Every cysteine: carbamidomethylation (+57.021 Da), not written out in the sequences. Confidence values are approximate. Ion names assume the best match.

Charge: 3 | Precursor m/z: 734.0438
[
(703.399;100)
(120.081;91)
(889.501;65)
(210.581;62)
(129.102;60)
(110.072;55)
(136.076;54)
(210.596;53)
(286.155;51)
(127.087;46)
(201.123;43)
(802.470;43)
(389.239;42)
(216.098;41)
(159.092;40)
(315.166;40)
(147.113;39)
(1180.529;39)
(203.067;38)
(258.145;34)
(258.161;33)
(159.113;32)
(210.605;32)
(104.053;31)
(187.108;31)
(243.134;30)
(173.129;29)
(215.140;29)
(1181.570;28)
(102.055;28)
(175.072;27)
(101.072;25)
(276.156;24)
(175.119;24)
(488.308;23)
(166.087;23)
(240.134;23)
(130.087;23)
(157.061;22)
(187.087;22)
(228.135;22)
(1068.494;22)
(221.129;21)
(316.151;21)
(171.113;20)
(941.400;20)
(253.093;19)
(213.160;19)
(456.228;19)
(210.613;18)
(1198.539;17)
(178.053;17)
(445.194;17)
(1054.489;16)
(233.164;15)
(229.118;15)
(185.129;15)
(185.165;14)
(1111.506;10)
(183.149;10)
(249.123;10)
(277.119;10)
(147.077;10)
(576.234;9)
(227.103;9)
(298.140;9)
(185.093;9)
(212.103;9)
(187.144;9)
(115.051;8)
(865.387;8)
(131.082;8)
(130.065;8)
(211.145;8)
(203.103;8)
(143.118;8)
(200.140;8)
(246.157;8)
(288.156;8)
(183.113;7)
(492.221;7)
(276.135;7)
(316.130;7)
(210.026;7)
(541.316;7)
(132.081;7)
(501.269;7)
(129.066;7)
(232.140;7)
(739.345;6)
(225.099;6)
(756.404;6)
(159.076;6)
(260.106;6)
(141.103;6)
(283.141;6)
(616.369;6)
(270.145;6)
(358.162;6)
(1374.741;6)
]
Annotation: 147.113 [y1 +K]; 276.156 [y2 +E]; 389.239 [y3 +L]; 488.308 [y4 +V]; 616.369 [y5 +Q]; 703.399 [y6 +S]; 802.470 [y7 +V]; 889.501 [y8 +S]; 1374.741 [y13]; 756.404 [y14^2 +H]; 203.067 [b2 +SD]; 316.151 [b3 +L]; 445.194 [b4 +E]; 576.234 [b5 +M]; 941.400 [b8 +IHD]; 1054.489 [b9 +L]; 1111.506 [b10 +G]; 1198.539 [b11 +S]; 129.102 [y1-H2O]; 130.087 [y1-NH3]; 258.145 [y2-H2O]; 298.140 [b3-H2O]; 1180.529 [b11-H2O]; 175.072 [a2]; 288.156 [a3]; 315.166 [int(VSQ)]; 358.162 [int(DLE)]; 101.072 [imm Q]; 102.055 [imm E]; 104.053 [imm M]; 110.072 [imm H]
Plausible peptides:
  SDLEMIHDLGSLSVSQVLEK - secure, 99%
Calculated monoisotopic mass: 2199.1093 Da; Precursor error: +0.1 ppm; Bond coverage: 18 of 19; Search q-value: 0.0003

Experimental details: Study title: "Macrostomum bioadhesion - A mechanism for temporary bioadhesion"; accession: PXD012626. Species of origin: Macrostomum lignano. The sample: strain: DV1; material: tail tissue; extract: deglycosylated. The proteins had been digested by trypsin. Instrument: Q Exactive (fragmentation by HCD).